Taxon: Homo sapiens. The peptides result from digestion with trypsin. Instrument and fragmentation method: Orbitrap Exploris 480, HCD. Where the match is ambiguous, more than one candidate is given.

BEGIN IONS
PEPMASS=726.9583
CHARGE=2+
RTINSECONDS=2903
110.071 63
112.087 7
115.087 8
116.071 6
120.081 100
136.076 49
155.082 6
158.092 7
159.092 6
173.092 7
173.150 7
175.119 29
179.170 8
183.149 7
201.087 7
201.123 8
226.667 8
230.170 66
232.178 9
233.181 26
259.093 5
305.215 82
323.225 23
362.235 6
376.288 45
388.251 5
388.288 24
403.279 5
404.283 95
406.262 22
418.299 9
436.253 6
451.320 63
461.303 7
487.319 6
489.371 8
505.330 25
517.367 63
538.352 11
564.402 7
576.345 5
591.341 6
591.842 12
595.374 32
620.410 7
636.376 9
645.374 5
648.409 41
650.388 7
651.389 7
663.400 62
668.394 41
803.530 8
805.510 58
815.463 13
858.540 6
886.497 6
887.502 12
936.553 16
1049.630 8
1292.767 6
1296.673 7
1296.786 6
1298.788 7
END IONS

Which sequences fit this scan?
[TMTpro]-VIMPLGSK[TMTpro]
Est. probability: 99%
Other contenders: none close

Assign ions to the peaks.
* 305.22 = intact tag
* 376.29 = a1
* 404.28 = b1
* 451.32 = y1
* 489.37 = a2
* 517.37 = b2
* 538.35 = y2
* 595.37 = y3
* 620.41 = a3
* 648.41 = b3
* 805.51 = y5
* 858.54 = b5
* 936.55 = y6
* 1049.63 = y7

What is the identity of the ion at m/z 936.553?
The identity of the m/z 936.553 peak is y6: the last 6 residues (MPLGSK), charge 1+.

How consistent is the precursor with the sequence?
From the calculated m/z, 726.9588, an error of -0.7 ppm follows.

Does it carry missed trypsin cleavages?
No missed cleavages.